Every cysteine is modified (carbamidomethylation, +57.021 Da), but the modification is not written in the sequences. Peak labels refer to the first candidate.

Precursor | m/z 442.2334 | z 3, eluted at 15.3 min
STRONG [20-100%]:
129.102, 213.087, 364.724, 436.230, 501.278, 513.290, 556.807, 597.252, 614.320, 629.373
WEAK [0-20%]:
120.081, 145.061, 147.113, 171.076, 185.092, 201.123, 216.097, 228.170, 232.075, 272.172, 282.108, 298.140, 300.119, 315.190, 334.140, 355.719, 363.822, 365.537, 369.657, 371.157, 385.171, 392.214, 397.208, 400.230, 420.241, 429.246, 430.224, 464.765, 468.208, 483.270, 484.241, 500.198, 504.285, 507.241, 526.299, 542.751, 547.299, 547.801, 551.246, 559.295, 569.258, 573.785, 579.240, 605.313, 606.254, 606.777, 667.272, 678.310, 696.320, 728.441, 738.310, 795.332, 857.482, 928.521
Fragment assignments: a2 185.092 | b2 213.087 | int VK 228.170 | y2 272.172 | b3-H2O 282.108 | int PAE 298.140 | b3 300.119 | y5++ 315.190 | y6-H2O++ 355.719 | y6++ 364.724 | int DSPA 371.157 | int SPAE 385.171 | int PAEV 397.208 | y3 400.230 | y7-H2O++ 420.241 | y7++ 429.246 | p-H2O+++ 436.230 | y8++ 464.765 | b5 468.208 | y4-H2O 483.270 | y4 501.278 | y9-H2O++ 504.285 | y9++ 513.290 | y10-H2O++ 547.801 | y10++ 556.807 | a6 569.258 | b6-H2O 579.240 | b6 597.252 | y11-H2O++ 605.313 | y11++ 614.320 | y5 629.373 | b7-H2O 678.310 | b7 696.320 | y6 728.441 | y7 857.482 | y8 928.521
Match: PDSPAEVKTQPR - 99%
Chemical formula: C56H93N17O20 | Monoisotopic mass: 1323.6783 Da | Neutral mass: 1323.678 Da | Order not fixed by the main ion series: P11-R12

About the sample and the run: The sample: run type: standard. Method used for fragmentation: HCD. Source: synthetic peptides.